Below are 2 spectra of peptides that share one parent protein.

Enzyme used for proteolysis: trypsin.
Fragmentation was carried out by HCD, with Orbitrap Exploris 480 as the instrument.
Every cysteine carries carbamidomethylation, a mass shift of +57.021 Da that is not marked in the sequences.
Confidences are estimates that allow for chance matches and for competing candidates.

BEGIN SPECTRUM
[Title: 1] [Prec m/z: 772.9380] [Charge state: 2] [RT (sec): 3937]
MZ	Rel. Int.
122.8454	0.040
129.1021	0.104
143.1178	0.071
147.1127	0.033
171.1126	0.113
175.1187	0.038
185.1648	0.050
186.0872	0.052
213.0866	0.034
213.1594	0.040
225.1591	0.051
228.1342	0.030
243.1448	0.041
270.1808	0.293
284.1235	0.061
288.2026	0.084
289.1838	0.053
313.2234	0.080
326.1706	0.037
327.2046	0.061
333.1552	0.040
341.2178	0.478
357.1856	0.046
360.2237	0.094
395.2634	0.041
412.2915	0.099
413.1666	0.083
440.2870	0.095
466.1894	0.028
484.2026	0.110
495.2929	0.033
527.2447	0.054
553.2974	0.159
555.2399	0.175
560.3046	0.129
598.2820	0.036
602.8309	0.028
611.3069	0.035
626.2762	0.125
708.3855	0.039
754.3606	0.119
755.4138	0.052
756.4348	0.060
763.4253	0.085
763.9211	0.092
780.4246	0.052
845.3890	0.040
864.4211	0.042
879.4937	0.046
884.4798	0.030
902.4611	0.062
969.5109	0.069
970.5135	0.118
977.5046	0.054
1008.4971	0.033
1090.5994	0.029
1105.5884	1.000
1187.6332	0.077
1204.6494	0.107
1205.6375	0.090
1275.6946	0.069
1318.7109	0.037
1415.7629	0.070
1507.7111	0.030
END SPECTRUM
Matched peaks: 1105.59 = y10; 341.22 = b4; 270.18 = b3; 553.30 = y10^2+; 171.11 = b2; 1204.65 = y11; 129.10 = y1-H2O; 412.29 = a5; 440.29 = b5; 313.22 = a4; 1187.63 = y11-NH3; 143.12 = a2; 1275.69 = y12; 780.42 = y7; 185.16 = int IV-CO; 879.49 = y8; 213.16 = int IV; 326.17 = int VPE; 611.31 = int PEVGEV; 495.29 = y4; 147.11 = y1; 602.83 = y11^2+
Hits: {"GIVAVPEVGEVYKGK": "99%"}

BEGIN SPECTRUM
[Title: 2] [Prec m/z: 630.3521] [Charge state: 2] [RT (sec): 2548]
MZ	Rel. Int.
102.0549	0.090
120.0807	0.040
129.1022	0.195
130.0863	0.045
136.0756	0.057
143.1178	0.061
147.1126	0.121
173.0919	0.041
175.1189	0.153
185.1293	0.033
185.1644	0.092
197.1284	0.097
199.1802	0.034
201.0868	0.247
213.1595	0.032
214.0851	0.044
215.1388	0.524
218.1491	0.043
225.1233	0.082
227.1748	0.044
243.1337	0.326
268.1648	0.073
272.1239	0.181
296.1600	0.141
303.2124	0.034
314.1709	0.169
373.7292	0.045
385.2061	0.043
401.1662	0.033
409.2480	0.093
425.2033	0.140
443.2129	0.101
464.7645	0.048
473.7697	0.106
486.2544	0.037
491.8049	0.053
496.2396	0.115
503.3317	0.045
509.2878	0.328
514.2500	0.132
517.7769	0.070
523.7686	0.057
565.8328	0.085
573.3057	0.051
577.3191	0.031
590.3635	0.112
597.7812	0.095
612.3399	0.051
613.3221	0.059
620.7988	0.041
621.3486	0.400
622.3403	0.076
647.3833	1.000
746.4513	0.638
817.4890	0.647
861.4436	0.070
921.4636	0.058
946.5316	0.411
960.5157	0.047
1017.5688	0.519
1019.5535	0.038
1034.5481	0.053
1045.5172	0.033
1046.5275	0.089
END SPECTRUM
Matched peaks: 647.38 = y6; 817.49 = y8; 746.45 = y7; 215.14 = a2; 1017.57 = y10; 946.53 = y9; 621.35 = parent-H2O^2+; 509.29 = y10^2+; 243.13 = b2; 201.09 = int AE; 272.12 = int AEA; 314.17 = b3; 175.12 = y1; 296.16 = b3-H2O; 425.20 = b4-H2O; 514.25 = b5; 496.24 = b5-H2O; 590.36 = y5; 473.77 = y9^2+; 443.21 = b4; 409.25 = y8^2+; 102.05 = a1; 565.83 = y11^2+; 225.12 = b2-H2O; 613.32 = b6; 464.76 = y9-H2O^2+; 503.33 = y4; 373.73 = y7^2+; 385.21 = int LAEA; 173.09 = int AE-CO; 486.25 = a5; 303.21 = y2; 185.13 = int LA
Hits: {"ELAEAVGSTVKR": "99%"}

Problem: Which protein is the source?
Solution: Polyribonucleotide nucleotidyltransferase (pnp, A0A6N2RIY3, Bacteroides intestinalis).

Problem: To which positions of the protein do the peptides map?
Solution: ELAEAVGSTVKR (222-233), GIVAVPEVGEVYKGK (621-635).

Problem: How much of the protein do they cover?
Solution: Out of 714 residues, 27; that is 4%.